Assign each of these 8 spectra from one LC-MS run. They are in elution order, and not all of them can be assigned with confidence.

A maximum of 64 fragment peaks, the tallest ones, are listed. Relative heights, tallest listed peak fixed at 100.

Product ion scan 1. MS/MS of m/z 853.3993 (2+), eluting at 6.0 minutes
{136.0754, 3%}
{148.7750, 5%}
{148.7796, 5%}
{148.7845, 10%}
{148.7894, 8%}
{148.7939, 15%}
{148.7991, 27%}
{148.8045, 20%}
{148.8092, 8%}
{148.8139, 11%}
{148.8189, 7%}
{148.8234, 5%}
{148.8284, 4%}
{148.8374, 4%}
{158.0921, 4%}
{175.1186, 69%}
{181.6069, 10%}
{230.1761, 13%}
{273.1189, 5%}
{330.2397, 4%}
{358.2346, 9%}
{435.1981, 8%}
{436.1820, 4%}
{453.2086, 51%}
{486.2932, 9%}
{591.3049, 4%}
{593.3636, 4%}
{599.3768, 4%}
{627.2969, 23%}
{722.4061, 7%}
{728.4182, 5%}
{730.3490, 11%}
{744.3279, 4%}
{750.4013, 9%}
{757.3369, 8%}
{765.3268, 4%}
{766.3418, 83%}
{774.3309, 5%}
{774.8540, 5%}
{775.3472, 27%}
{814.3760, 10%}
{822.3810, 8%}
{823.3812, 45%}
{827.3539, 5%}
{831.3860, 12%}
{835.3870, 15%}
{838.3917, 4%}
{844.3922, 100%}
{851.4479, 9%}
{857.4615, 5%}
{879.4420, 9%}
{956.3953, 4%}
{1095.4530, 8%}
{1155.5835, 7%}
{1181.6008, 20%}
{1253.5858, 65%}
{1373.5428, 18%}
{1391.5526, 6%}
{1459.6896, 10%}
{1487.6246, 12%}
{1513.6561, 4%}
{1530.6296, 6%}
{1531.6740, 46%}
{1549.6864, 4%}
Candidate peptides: {"[TMT6plex]-QQIEEATSDYDR and a sodium ion in place of a proton (+21.982 Da), position not fixed by the fragments": "fairly high, 90%"}
Neutral mass: 1704.784 Da
Explained peaks: Y immonium at 136.0754, y1-NH3+ at 158.0921, y1+ at 175.1186, y2-NH3+ at 273.1189, a1+ at 330.2397, b1+ at 358.2346, y3-H2O+ at 435.1981, y3-NH3+ at 436.1820, y3+ at 453.2086, b2+ at 486.2932, b3+ at 599.3768, a4+ at 722.4061, b4+ at 750.4013, y7+ at 827.3539, p-H2O++ at 844.3922, a5+ at 851.4479, b5+ at 879.4420, y8+ at 956.3953, b9+ at 1253.5858, b11-H2O+ at 1513.6561, b11+ at 1531.6740

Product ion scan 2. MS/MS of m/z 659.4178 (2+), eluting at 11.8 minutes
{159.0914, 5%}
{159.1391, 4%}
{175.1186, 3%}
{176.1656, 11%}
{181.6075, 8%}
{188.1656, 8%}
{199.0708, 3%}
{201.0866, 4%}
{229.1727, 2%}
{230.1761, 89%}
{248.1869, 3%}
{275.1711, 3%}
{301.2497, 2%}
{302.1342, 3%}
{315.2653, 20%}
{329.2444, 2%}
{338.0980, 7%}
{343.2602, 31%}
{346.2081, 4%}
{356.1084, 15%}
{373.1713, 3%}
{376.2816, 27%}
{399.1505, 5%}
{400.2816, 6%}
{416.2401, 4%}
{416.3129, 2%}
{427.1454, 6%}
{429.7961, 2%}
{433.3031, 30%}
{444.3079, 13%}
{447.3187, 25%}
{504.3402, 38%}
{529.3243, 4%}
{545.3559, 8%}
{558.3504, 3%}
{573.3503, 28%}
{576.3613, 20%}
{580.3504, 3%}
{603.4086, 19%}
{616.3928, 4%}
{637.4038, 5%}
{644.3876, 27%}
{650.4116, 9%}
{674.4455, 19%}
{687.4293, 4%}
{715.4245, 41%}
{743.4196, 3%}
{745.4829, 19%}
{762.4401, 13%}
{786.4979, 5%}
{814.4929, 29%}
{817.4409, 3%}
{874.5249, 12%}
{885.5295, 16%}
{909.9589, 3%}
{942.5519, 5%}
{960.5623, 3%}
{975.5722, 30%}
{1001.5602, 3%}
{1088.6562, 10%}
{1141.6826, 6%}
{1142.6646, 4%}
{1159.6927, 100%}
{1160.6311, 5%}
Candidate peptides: {"[TMT6plex]-LTEAAVAGK[TMT6plex]": "high, 99%"}
Error: +10.7 ppm
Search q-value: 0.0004
Neutral mass: 1316.821 Da
Explained peaks: EA internal at 201.0866, a1+ at 315.2653, b1+ at 343.2602, y1+ at 376.2816, a2+ at 416.3129, y2+ at 433.3031, b2+ at 444.3079, y3+ at 504.3402, a3+ at 545.3559, b3+ at 573.3503, y4+ at 603.4086, a4+ at 616.3928, b4+ at 644.3876, p-H2O++ at 650.4116, y5+ at 674.4455, a5+ at 687.4293, b5+ at 715.4245, y6+ at 745.4829, a6+ at 786.4979, b6+ at 814.4929, y7+ at 874.5249, b7+ at 885.5295, b8+ at 942.5519, y8+ at 975.5722

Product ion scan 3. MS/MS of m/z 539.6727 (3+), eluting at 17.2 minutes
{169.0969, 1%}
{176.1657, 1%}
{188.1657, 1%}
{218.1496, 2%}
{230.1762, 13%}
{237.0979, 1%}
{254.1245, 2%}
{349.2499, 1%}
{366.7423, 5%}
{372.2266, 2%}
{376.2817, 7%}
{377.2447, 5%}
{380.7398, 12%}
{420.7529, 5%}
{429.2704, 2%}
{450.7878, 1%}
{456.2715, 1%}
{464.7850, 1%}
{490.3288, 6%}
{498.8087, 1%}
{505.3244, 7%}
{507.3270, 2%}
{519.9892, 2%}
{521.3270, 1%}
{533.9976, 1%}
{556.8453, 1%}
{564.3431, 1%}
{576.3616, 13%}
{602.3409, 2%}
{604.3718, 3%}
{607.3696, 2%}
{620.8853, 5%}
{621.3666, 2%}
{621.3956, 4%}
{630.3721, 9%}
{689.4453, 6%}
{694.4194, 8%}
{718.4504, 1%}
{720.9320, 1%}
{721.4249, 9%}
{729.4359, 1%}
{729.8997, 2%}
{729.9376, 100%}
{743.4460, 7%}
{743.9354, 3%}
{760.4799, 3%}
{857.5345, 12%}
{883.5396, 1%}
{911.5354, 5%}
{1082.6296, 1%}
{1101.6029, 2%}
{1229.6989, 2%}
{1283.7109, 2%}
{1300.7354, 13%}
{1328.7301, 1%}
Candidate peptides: {"[TMT6plex]-FLNRPALAEK[TMT6plex]": "high, 99%"}
Error: +9.1 ppm
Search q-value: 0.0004
Neutral mass: 1615.996 Da
Explained peaks: a1+ at 349.2499, b4-NH3++ at 372.2266, y1+ at 376.2817, b1+ at 377.2447, b4++ at 380.7398, b5-NH3++ at 420.7529, b5++ at 429.2704, b6-NH3++ at 456.2715, b6++ at 464.7850, b2+ at 490.3288, y7-NH3++ at 498.8087, y2+ at 505.3244, y7++ at 507.3270, b7++ at 521.3270, p-NH3+++ at 533.9976, b8++ at 556.8453, y8++ at 564.3431, y3+ at 576.3616, b3+ at 604.3718, y9++ at 620.8853, b9++ at 621.3666, y4+ at 689.4453, b4-NH3+ at 743.4460, b4+ at 760.4799, b5+ at 857.5345, b6-NH3+ at 911.5354

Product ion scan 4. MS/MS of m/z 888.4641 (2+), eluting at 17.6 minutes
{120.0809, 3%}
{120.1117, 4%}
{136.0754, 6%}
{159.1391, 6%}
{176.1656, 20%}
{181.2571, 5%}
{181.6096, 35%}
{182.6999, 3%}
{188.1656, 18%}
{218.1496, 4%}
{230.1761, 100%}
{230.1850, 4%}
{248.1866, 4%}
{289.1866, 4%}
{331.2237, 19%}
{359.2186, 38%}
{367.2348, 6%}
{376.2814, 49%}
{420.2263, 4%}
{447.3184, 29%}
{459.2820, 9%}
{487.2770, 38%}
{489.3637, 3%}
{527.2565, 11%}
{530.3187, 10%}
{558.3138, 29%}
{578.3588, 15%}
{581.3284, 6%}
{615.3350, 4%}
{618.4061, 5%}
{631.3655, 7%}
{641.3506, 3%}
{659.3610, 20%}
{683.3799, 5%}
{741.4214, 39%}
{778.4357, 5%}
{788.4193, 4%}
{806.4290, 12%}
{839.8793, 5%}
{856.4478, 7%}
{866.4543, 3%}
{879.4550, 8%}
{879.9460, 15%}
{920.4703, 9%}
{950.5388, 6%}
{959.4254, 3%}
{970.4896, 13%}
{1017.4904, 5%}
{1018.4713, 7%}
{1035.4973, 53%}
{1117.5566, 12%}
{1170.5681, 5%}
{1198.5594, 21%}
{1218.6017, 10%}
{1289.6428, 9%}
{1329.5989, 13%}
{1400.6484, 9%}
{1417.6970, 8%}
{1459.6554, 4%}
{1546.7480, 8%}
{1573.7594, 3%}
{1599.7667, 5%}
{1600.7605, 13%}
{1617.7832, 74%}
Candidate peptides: {"[TMT6plex]-EQATFNDYMAK[TMT6plex]": "high, 99%"}
Error: +9.6 ppm
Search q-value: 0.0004
Neutral mass: 1774.914 Da
Explained peaks: F immonium at 120.0809, Y immonium at 136.0754, a1+ at 331.2237, b1+ at 359.2186, y1+ at 376.2814, y2+ at 447.3184, a2+ at 459.2820, b2+ at 487.2770, a3+ at 530.3187, b3+ at 558.3138, y3+ at 578.3588, a4+ at 631.3655, b4-H2O+ at 641.3506, b4+ at 659.3610, y4+ at 741.4214, a5+ at 778.4357, b5-H2O+ at 788.4193, b5+ at 806.4290, y5+ at 856.4478, p-H2O++ at 879.4550, p-NH3++ at 879.9460, b6+ at 920.4703, y6+ at 970.4896, b7-H2O+ at 1017.4904, b7-NH3+ at 1018.4713, b7+ at 1035.4973, y7+ at 1117.5566, a8+ at 1170.5681, b8+ at 1198.5594, y8+ at 1218.6017, y9+ at 1289.6428, b9+ at 1329.5989, b10+ at 1400.6484, y10+ at 1417.6970

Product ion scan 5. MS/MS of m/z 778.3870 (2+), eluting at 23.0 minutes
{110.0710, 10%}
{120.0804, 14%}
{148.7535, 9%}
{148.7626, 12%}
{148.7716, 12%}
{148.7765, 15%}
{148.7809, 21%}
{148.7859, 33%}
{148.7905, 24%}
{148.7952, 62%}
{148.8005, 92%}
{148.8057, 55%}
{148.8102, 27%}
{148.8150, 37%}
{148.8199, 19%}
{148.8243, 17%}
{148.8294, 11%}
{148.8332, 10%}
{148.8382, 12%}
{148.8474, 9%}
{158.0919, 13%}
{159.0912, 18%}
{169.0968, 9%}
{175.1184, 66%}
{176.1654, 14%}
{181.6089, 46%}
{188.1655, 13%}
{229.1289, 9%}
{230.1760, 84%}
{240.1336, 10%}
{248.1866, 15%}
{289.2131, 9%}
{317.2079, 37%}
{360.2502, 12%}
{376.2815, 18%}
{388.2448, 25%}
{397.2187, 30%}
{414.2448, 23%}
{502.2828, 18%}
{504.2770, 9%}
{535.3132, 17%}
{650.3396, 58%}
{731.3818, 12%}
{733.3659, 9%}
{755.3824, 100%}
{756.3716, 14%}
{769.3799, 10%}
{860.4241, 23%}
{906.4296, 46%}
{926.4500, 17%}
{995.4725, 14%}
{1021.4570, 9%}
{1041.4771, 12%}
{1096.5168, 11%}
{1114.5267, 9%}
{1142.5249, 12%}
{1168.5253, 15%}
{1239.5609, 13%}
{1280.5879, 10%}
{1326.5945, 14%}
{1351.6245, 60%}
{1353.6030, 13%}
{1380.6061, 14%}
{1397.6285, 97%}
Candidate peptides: {"[TMT6plex]-SAFDEFS[Formyl]TPAAR": "medium, 75%", "[TMT6plex]-SAFDEFST[Formyl]PAAR": "very low, 15%"}
Neutral mass: 1554.759 Da
Explained peaks under the best match: F immonium at 120.0804, y1-NH3+ at 158.0919, y1+ at 175.1184, y2-NH3+ at 229.1289, PAA internal at 240.1336, a1+ at 289.2131, b1+ at 317.2079, a2+ at 360.2502, b2+ at 388.2448, y4-NH3+ at 397.2187, y4+ at 414.2448, b3+ at 535.3132, b4+ at 650.3396, p-H2O++ at 769.3799, y8+ at 906.4296, b6+ at 926.4500, y9+ at 1021.4570, b7+ at 1041.4771, a8+ at 1114.5267, b8+ at 1142.5249, y10+ at 1168.5253, b9+ at 1239.5609

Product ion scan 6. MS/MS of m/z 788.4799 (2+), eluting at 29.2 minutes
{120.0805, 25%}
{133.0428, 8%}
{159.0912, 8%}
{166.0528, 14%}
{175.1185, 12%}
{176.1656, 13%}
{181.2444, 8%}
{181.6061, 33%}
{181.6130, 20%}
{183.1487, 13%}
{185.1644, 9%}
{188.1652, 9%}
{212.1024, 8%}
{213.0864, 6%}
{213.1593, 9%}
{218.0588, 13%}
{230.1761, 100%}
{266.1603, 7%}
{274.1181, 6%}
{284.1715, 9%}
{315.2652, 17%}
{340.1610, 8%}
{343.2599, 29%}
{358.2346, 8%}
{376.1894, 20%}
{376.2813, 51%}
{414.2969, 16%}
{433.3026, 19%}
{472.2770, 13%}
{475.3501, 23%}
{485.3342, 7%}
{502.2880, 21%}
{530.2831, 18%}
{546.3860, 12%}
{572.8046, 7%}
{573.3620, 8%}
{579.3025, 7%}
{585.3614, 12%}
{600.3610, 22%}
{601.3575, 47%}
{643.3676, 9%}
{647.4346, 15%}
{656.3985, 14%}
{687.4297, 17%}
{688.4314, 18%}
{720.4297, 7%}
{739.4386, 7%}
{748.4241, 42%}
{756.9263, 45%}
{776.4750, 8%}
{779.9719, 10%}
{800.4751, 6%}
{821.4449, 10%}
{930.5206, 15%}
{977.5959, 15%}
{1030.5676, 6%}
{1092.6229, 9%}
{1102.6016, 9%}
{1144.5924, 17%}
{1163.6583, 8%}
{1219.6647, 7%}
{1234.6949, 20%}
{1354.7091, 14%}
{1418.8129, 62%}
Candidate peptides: {"[TMT6plex]-IAADSIETAVK[TMT6plex]": "high, 99%"}
Error: +10.6 ppm
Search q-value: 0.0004
Neutral mass: 1574.945 Da
Explained peaks: a1+ at 315.2652, b1+ at 343.2599, y1+ at 376.2813, b2+ at 414.2969, y2+ at 475.3501, b3+ at 485.3342, y3+ at 546.3860, b4+ at 600.3610, y4+ at 647.4346, y5+ at 776.4750, p-NH3++ at 779.9719, b6+ at 800.4751, b8+ at 1030.5676

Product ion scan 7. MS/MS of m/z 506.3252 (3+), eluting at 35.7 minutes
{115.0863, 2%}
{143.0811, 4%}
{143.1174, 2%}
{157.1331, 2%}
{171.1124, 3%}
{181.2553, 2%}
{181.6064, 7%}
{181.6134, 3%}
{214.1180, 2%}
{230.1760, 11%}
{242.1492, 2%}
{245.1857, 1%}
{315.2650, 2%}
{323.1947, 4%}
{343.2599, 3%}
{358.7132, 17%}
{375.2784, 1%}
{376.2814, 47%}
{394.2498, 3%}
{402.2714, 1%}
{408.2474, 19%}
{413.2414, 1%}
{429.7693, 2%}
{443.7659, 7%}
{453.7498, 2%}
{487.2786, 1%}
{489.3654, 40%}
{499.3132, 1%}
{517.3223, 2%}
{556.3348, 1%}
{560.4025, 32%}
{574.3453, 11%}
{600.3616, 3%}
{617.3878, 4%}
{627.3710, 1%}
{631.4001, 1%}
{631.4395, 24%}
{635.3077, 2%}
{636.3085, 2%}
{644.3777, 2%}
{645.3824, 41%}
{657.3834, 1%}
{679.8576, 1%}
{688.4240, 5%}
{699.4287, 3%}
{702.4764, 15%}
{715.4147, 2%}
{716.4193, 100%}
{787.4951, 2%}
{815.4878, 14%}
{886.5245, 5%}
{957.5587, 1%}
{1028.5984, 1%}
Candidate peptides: {"[TMT6plex]-ISSGAAVAAALK[TMT6plex]": "high, 99%"}
Error: +9.7 ppm
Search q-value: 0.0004
Neutral mass: 1515.954 Da
Explained peaks: AA-CO internal at 115.0863, AA internal at 143.0811, AV-CO internal at 143.1174, AV internal at 171.1124, y2++ at 245.1857, a1+ at 315.2650, b1+ at 343.2599, y1+ at 376.2814, y2+ at 489.3654, b3-H2O+ at 499.3132, b3+ at 517.3223, b4-H2O+ at 556.3348, y3+ at 560.4025, b4+ at 574.3453, a5+ at 617.3878, b5-H2O+ at 627.3710, y4+ at 631.4395, b5+ at 645.3824, a6+ at 688.4240, y5+ at 702.4764, b6+ at 716.4193, a7+ at 787.4951, b7+ at 815.4878, b8+ at 886.5245, b9+ at 957.5587, b10+ at 1028.5984

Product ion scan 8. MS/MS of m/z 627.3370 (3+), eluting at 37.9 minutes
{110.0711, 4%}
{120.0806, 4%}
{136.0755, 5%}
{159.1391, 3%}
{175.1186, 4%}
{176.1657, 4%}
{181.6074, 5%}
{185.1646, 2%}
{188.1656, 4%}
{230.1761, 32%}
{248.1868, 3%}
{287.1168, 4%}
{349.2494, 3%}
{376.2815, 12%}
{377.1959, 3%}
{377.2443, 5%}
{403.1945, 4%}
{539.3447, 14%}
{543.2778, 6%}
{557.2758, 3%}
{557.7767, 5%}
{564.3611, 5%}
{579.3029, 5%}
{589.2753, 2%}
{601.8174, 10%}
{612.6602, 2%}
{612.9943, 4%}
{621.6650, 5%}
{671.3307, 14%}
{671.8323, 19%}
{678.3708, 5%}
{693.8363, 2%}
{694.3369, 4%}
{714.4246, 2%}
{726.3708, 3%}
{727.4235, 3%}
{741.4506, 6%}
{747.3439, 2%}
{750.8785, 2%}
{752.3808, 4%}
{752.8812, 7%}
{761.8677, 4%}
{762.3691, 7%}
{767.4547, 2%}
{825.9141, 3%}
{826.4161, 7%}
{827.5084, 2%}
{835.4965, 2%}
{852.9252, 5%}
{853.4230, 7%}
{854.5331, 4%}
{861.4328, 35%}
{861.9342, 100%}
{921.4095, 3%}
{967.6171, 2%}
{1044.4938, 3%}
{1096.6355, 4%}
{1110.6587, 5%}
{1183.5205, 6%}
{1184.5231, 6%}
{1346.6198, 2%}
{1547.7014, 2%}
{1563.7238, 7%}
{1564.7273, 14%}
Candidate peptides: {"[TMT6plex]-FTAEGVQEIDYK[TMT6plex], carrying a sodium ion in place of a proton (+21.982 Da) at an undetermined site": "low, 40%"}
Neutral mass: 1878.989 Da
Explained peaks: F immonium at 120.0806, Y immonium at 136.0755, a1+ at 349.2494, y1+ at 376.2815, b1+ at 377.2443, y2+ at 539.3447, y8++ at 601.8174, p-NH3+++ at 621.6650, b4+ at 678.3708, y11++ at 752.3808, y11++ iso1 at 752.8812, y4+ at 767.4547

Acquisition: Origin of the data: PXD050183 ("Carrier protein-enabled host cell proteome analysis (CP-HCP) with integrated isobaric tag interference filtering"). The biological material was derived from Escherichia coli. Conditions of this sample: strain: DH5-alpha; material: cell lysate digest; medium: LB broth. The digesting enzyme was trypsin. Instrument: Orbitrap Fusion; fragmentation: HCD.